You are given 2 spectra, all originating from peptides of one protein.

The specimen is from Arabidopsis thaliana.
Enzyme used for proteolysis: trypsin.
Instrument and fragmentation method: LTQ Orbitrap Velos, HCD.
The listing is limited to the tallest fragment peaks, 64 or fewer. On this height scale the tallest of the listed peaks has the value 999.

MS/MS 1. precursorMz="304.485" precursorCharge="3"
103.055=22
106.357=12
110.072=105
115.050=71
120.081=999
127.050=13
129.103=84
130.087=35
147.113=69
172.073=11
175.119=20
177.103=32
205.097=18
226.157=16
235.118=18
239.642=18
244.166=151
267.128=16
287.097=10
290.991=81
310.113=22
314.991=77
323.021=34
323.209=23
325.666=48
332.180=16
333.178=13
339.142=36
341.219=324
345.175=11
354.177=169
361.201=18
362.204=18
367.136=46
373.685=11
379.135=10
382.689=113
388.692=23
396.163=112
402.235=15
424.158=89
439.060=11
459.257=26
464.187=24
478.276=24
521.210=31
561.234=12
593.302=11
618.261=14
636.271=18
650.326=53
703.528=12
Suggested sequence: FGGGDHPPK, confident, 99%
Labelled peaks: 120.081 [imm(F)] | 341.219 [y3] | 354.177 [y7^2] | 244.166 [y2] | 382.689 [y8^2] | 110.072 [imm(H)] | 129.103 [y1-H2O] | 115.050 [int(GG)] | 147.113 [y1] | 650.326 [y6] | 325.666 [y6^2] | 367.136 [int(GGDH)] | 130.087 [y1-NH3] | 177.103 [a2] | 478.276 [y4] | 323.209 [y3-H2O] | 310.113 [int(GDH)] | 239.642 [y4^2] | 205.097 [b2] | 235.118 [int(HP)] | 226.157 [y2-H2O] | 593.302 [y5] | 172.073 [int(GGG)] | 373.685 [y8-H2O^2] | 345.175 [y7-H2O^2] | 287.097 [int(GGGD)]

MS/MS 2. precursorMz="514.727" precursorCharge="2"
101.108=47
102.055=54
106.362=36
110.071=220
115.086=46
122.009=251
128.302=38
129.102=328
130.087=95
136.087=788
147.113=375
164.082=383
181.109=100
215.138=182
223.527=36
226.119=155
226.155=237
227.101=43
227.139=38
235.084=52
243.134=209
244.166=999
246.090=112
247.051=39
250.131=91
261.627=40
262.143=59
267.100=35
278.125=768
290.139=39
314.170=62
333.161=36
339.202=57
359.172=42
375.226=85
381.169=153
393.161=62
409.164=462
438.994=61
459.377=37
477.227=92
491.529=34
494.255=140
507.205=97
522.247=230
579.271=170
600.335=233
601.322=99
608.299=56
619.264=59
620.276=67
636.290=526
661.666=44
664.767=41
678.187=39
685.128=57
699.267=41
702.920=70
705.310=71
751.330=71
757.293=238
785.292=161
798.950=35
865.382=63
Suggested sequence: [Delta:H(2)C(2)]-HNMLGGC[Methylthio]PK, fairly confident, 90%
Labelled peaks: 244.166 [y2] | 136.087 [a1] | 278.125 [b2] | 636.290 [b6] | 409.164 [b3] | 164.082 [b1] | 147.113 [y1] | 129.102 [y1-H2O] | 757.293 [a7] | 226.155 [y2-H2O] | 522.247 [b4] | 110.071 [imm(H)] | 579.271 [b5] | 785.292 [b7] | 381.169 [a3] | 494.255 [a4] | 246.090 [int(NM)] | 507.205 [y5] | 130.087 [y1-NH3] | 250.131 [a2] | 751.330 [y7] | 865.382 [y8] | 393.161 [y3] | 619.264 [b6-NH3] | 608.299 [a6] | 101.108 [imm(K)] | 359.172 [int(NML)] | 261.627 [b4^2] | 290.139 [b5^2] | 227.139 [y2-NH3]

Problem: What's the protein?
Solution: Glutathione S-transferase class-mu 26 kDa isozyme (P08515, Schistosoma japonicum).

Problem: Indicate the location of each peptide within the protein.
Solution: HNMLGGCPK (79-87), FGGGDHPPK (210-218).

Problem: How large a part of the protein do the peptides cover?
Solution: Sequence coverage is 8% (18 of 218 residues).